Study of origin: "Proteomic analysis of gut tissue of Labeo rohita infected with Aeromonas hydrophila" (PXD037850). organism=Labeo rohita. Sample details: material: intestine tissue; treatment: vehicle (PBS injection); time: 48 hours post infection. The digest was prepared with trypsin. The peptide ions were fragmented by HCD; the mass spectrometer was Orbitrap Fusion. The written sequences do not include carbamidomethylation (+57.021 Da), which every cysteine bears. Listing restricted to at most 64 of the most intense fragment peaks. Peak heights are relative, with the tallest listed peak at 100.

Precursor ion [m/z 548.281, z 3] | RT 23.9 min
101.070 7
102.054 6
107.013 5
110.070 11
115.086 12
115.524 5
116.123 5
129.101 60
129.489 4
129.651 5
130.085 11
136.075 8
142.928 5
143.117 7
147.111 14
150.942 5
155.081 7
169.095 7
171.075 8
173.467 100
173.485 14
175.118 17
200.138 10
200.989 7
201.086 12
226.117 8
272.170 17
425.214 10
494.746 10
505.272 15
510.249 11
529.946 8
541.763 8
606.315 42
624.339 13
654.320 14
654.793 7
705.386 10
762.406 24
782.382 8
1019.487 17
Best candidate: AKPAGAQPCGVTSATAR
ID confidence: 90%
Other candidates: -
Modifications: only the fixed ones
Chemical formula: C67H115N23O23S
Matched intensity: 32%
Residues whose order the peaks leave open: A1-K2, P3-Q7, P8-C9, S13-A16
Assigned peaks:
mz,ion
175.12,y(1)
505.27,y(5)
606.32,y(6)
705.39,y(7)
762.41,y(8)
1019.49,y(10)
510.25,y(10)^2+
200.14,b(2)
624.34,b(7)
226.12,internal-PAG
425.21,internal-PAGAQ
101.07,imm(Q)